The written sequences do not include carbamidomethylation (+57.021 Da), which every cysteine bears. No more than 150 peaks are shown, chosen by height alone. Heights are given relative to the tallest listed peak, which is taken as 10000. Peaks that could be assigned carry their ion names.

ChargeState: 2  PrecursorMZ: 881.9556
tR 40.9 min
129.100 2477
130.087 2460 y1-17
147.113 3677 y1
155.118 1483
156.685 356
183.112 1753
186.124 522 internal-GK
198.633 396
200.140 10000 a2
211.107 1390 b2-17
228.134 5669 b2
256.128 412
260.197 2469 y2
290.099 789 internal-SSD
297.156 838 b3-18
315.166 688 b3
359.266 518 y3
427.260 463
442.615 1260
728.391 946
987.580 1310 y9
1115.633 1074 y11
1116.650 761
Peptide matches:
* NLSSDMGAGKENSIVLK (prob. 90%)
PTMs: none
Chemical formula: C73H127N21O27S
Precursor mass error: +2.0 ppm
Bond coverage: 7 of 16
Measured neutral mass: 1761.897 Da

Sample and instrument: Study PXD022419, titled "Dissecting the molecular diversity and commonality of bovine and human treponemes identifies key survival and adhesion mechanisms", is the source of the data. Sample details: material: cell pellet. Digested with trypsin. For these measurements the instrument was Q Exactive.